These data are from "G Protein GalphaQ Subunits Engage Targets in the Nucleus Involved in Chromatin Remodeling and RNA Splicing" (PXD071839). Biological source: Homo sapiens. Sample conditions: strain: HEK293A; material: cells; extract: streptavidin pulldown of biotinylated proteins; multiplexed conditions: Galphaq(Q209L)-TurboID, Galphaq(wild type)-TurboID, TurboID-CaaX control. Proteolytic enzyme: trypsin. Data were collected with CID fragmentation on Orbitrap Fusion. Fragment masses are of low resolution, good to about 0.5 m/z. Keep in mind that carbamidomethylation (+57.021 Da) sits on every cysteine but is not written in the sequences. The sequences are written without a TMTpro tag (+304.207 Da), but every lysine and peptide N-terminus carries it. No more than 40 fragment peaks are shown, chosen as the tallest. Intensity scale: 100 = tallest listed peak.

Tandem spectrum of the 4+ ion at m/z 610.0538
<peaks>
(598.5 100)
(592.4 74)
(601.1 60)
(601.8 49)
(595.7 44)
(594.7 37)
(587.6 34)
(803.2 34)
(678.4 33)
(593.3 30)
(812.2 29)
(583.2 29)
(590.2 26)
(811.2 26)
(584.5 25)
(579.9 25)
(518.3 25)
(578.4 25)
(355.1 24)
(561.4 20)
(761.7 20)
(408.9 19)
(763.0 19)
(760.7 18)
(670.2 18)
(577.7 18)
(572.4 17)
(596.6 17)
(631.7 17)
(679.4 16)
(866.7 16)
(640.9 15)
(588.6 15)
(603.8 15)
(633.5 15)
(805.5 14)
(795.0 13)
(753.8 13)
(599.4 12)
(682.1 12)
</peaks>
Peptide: QQQQSGNHPITVHCSAGAGR (prob. 90%)
Mods: only the fixed ones | Chemical formula: C93[13C]7H162N34[15N]2O33S | Calculated monoisotopic mass: 2436.2001 Da | Intensity explained: 18% | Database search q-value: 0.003
Interpreted peaks:
<peaks>
(598.5 100) "unassigned"
(592.4 74) "unassigned"
(601.1 60) "unassigned"
(601.8 49) "unassigned"
(595.7 44) "unassigned"
(594.7 37) "unassigned"
(587.6 34) "b(13) 3+"
(803.2 34) "unassigned"
(678.4 33) "y(7)"
(593.3 30) "unassigned"
(812.2 29) "b(12) 2+"
(583.2 29) "unassigned"
(590.2 26) "unassigned"
(811.2 26) "y(16) 2+"
(584.5 25) "unassigned"
(579.9 25) "unassigned"
(518.3 25) "y(6)"
(578.4 25) "unassigned"
(355.1 24) "unassigned"
(561.4 20) "b(2)"
(761.7 20) "unassigned"
(408.9 19) "unassigned"
(763.0 19) "unassigned"
(760.7 18) "unassigned"
(670.2 18) "unassigned"
(577.7 18) "unassigned"
(572.4 17) "unassigned"
(596.6 17) "unassigned"
(631.7 17) "unassigned"
(679.4 16) "y(7) isotope"
(866.7 16) "unassigned"
(640.9 15) "unassigned"
(588.6 15) "unassigned"
(603.8 15) "unassigned"
(633.5 15) "unassigned"
(805.5 14) "unassigned"
(795.0 13) "unassigned"
(753.8 13) "unassigned"
(599.4 12) "unassigned"
(682.1 12) "y(13) 2+"
</peaks>